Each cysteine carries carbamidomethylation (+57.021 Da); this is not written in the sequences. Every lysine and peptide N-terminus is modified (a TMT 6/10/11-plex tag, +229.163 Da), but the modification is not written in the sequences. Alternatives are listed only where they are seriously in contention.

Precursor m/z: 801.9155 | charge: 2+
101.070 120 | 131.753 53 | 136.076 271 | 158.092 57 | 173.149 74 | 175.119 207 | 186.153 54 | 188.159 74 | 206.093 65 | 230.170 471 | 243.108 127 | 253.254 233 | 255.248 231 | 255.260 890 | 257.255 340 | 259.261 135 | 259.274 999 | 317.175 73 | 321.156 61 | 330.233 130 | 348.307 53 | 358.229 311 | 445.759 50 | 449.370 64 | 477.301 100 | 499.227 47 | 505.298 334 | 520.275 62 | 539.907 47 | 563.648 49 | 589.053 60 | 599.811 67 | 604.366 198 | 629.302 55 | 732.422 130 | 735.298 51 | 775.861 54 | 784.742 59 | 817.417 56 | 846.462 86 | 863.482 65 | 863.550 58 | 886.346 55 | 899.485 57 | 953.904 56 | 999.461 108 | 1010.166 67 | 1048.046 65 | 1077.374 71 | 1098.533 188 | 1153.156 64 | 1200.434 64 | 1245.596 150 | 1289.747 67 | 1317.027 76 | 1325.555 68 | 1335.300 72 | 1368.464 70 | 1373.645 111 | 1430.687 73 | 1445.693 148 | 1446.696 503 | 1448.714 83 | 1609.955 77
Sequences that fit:
1. QFVQGGQQYYR	very high
Mods: only the fixed ones | Chemical formula: C70[13C]4H108N19[15N]O20 | Error: +0.7 ppm | Share of listed intensity explained: 34% | Bonds covered: 7 of 10 | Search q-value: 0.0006 | From protein: Neurexin (MGAL_10B038868, A0A8B6DK71) | Residues whose order the peaks leave open: Q8-Y10
Peak identities: cleaved tag = 230.170, b2 = 505.298, b1 = 358.229, Imm-Y = 136.076, y1 = 175.119, b3 = 604.366, y9 = 1098.533, y10 = 1245.596, b4 = 732.422, a1 = 330.233, internal-QGG = 243.108, Imm-Q = 101.070, y8 = 999.461, a2 = 477.301, b6 = 846.462, y2-NH3 = 321.156, y1-NH3 = 158.092, y4 = 629.302

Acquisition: The sample is from Mytilus galloprovincialis. Conditions of this sample: run type: fraction series; material: hemocytes; tmt mix: 5 control and 5 Vibrio splendidus infected pools; fraction: high pH fraction 5. The peptides come from proteins digested with trypsin. The instrument used was LTQ Orbitrap Elite.